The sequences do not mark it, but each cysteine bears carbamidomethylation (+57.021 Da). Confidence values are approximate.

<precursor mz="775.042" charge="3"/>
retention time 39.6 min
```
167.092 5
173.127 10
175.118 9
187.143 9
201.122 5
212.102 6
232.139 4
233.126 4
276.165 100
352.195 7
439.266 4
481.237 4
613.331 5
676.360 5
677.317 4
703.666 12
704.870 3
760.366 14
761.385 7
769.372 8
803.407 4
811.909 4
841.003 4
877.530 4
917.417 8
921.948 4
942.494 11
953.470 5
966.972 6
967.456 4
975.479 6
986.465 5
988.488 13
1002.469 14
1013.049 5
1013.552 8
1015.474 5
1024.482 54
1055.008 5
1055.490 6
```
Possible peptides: unassigned
Measured neutral mass: 2322.104 Da

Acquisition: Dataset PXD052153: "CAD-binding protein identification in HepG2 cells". Species of origin: Homo sapiens. The sample: strain: HepG2; material: cell lysate; genotype: stable expression of FLAG-tagged CAD; treatment: pull-down with bait FLAG-CAD; extract: anti-FLAG M2 affinity purification, on-bead tryptic digest. Enzyme: trypsin. Measured on Q Exactive (HCD).